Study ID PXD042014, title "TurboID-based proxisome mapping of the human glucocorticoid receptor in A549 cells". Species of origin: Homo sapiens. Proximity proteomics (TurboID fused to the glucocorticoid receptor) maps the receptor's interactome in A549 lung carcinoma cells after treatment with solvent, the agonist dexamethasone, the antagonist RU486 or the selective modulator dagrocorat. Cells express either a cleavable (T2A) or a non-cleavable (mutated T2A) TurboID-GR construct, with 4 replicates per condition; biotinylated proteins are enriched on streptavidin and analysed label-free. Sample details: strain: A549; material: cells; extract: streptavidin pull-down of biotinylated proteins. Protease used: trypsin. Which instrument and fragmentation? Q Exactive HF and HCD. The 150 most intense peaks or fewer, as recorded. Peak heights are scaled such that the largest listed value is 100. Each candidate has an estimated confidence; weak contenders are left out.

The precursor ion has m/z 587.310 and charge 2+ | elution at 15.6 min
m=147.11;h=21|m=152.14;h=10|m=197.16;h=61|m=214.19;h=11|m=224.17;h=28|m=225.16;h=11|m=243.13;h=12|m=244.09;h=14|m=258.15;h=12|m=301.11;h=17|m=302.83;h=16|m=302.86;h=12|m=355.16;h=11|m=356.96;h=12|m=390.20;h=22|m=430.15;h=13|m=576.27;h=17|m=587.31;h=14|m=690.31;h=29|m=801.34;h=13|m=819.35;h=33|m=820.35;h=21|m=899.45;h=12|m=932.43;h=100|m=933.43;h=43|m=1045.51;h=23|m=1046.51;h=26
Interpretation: KIIENGENEK
Probability: 99%
PTMs: none; Chemical formula: C49H84N14O19; Monoisotopic mass: 1172.6037 Da; Neutral mass: 1172.605 Da; Stretches of unproven order: G6-E7, N8-E9
Assignments: y1+ +K = 147.11 | y3+ +NE = 390.20 | y5+ +GE = 576.27 | y6+ +N = 690.31 | y7+ +E = 819.35 | y8+ +I = 932.43 | y9+ +I = 1045.51 | y2-H2O+ = 258.15 | y7-H2O+ = 801.34 | b2-H2O+ = 224.17 | b2-NH3+ = 225.16 | a2+ = 214.19 | precursor++ = 587.31 | internal-IE = 243.13 | internal-EN = 244.09 | internal-ENG = 301.11 | y7+ isotope = 820.35 | y8+ isotope = 933.43 | y9+ isotope = 1046.51